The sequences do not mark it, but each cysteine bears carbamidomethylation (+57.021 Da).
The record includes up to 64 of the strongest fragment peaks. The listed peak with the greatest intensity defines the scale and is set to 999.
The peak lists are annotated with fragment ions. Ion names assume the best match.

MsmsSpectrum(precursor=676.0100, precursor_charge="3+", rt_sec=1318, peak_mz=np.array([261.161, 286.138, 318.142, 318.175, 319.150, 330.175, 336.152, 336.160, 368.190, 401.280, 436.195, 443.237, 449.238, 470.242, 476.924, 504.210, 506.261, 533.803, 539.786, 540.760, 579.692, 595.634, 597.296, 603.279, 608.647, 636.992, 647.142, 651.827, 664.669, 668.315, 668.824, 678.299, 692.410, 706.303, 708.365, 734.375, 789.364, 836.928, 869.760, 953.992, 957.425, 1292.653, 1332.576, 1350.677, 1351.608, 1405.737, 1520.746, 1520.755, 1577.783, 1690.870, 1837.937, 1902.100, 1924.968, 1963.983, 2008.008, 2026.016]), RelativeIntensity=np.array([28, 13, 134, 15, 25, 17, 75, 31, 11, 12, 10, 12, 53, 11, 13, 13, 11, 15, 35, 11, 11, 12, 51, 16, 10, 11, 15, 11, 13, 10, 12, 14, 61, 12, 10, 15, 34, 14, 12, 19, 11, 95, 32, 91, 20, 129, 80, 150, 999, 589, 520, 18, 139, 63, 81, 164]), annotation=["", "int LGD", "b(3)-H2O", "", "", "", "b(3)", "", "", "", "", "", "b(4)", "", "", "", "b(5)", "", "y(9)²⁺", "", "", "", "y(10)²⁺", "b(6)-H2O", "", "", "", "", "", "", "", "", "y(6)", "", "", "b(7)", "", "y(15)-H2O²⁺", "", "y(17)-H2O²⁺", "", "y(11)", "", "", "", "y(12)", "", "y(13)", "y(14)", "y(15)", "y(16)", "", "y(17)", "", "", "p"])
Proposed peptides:
* TSFLGDLVDRDDAGYIIR (near certain)
Chemical formula: C89H140N24O30 | Monoisotopic mass: 2025.0167 Da

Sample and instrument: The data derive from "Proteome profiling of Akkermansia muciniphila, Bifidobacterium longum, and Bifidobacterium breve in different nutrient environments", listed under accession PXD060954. Sample origin: Akkermansia muciniphila ATCC BAA-835. Conditions of this sample: strain: ATCC BAA-835; treatment: monoculture; medium: BHI base medium; material: cell pellet; time: 24 h. The proteins underwent trypsin digestion. Spectrometer: timsTOF Pro.